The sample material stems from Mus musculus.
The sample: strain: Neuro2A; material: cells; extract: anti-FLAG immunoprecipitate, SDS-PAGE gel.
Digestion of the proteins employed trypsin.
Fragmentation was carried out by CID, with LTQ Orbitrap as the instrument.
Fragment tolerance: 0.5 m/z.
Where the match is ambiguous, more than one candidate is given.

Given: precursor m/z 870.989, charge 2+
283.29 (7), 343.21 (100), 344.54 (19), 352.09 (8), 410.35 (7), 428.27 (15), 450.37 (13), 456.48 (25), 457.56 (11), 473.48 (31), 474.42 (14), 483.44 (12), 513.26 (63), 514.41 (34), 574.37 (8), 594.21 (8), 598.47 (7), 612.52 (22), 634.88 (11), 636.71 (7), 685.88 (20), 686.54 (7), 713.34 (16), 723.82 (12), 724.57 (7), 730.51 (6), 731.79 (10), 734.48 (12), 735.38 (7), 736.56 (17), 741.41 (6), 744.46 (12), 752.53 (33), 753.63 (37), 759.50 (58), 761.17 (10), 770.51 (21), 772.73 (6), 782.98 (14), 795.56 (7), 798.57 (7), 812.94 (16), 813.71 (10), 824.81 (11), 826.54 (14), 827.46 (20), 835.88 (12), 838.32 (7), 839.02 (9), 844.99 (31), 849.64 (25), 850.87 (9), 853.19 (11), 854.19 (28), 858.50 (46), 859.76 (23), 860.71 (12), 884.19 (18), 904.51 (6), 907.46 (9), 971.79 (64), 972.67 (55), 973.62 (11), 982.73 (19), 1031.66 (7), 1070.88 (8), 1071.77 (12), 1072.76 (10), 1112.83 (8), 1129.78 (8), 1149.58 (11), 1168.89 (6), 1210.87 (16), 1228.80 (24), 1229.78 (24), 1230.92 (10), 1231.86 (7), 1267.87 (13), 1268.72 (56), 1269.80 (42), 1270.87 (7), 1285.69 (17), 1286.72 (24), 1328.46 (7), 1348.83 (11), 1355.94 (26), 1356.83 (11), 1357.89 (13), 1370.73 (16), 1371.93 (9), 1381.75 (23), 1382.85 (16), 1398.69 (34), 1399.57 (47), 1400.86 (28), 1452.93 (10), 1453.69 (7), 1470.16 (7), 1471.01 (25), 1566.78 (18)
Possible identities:
- [Carbamidomethyl]-LTNSPTVIVM[Oxidation]VGLPAR [favoured, 75%]
Precursor neutral mass: 1739.963 Da
Peak assignments:
343.21: y(3)
971.79: y(9)
513.26: y(5)
759.50: y(7)
1268.72: y(12)
858.50: y(8)
1269.80: y(12) 13C
1398.69: b(13)
752.53: b(7)-18
473.48: b(4)
1355.94: y(13)
456.48: y(4)
1228.80: b(11)
1381.75: b(13)-17
612.52: y(6)
770.51: b(7)
982.73: b(9)
1566.78: b(15)
1285.69: b(12)
1210.87: b(11)-18
1382.85: b(13)-17 13C
474.42: b(4) 13C
1267.87: b(12)-18
1356.83: y(13) 13C
457.56: y(4) 13C
1452.93: y(14)-17
1129.78: b(10)
1070.88: y(10)
1112.83: b(10)-17
741.41: y(7)-18